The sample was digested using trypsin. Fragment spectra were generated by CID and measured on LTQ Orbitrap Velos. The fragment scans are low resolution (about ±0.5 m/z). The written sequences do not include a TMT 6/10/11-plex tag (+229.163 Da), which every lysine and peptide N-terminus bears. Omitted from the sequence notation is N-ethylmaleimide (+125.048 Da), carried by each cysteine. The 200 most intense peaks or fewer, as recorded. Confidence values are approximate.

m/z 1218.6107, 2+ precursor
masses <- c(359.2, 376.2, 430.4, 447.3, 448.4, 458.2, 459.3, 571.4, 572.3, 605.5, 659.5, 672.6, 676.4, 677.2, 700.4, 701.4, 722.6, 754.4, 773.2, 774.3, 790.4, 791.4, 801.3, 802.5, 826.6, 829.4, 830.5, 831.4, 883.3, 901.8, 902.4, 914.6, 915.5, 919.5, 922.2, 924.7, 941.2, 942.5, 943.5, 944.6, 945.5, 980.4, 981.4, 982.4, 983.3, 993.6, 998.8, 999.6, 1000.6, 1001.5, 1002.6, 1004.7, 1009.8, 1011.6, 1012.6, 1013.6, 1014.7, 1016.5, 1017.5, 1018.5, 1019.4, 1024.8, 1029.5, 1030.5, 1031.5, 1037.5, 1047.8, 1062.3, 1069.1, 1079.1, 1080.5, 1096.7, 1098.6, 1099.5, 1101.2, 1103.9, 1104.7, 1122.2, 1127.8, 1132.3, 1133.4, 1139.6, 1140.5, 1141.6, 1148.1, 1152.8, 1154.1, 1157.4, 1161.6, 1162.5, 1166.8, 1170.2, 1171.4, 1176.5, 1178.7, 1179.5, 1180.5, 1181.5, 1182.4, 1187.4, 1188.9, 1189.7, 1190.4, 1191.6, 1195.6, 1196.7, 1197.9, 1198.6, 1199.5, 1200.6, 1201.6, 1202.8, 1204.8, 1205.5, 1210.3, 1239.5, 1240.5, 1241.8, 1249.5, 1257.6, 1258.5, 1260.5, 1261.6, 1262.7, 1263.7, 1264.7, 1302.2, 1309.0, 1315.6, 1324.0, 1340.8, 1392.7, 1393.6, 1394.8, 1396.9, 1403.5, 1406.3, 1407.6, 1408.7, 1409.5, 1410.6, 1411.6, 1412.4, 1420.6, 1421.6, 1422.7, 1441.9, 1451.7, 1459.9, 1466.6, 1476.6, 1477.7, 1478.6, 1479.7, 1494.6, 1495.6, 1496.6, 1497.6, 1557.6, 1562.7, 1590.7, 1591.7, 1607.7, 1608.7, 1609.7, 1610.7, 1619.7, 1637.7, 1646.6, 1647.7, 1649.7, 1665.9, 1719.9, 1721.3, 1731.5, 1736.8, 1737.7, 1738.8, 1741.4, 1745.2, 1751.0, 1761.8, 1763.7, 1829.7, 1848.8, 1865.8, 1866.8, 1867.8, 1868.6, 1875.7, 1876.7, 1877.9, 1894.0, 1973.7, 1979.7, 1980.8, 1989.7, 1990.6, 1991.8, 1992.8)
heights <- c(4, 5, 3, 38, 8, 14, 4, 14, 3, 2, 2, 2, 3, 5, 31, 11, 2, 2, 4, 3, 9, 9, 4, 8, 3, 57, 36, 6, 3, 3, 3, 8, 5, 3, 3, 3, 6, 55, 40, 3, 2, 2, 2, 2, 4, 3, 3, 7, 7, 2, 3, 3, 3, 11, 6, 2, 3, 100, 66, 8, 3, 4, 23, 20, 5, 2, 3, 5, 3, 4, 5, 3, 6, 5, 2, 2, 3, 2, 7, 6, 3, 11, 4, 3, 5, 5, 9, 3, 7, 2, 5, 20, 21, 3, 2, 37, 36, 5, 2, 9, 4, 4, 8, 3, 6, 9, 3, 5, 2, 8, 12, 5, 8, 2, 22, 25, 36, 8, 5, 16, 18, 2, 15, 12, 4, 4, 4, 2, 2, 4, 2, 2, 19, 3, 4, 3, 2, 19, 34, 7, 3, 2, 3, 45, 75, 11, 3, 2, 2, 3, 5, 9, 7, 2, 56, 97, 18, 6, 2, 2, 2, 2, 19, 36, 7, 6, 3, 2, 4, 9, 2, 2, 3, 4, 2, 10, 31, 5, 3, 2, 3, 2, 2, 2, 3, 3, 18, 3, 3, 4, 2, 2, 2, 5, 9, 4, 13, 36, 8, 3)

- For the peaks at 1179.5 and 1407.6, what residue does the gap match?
  The peaks are 228.1 apart, matching cysteine (C) with N-ethylmaleimide with residue mass 228.1.

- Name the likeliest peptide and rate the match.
  EVLEEISCYPENNDAK (confidence 0.99)

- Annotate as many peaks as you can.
  y7 (1016.5), y7 isotope (1017.5), b5 (829.4), y10 (1494.6), b6 (942.5), b9 (1420.6), b6 isotope (943.5), y2 (447.3), y8 (1179.5), b5 isotope (830.5), b4 (700.4), b8-H2O (1239.5), b7 (1029.5), y11 (1607.7), y9 (1407.6), b8 (1257.6), b2 (458.2), b3 (571.4), b14 (1989.7), b4 isotope (701.4), b7-H2O (1011.6), y12 (1736.8), y10-NH3 (1477.7), y5 (790.4), a6 (914.6), y2 isotope (448.4), y8-H2O (1161.6), y10-NH3 isotope (1478.6), b7-H2O isotope (1012.6), y10-H2O (1476.6), y1 (376.2), b2 isotope (459.3), b3 isotope (572.3), y6-NH3 (902.4), y6 (919.5), y13-NH3 (1848.8), y4 (676.4), y13 (1865.8), y11-NH3 (1590.7), y11-NH3 isotope (1591.7)

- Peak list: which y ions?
  y1, y2, y4, y5, y6, y7, y8, y9, y10, y11, y12 and y13.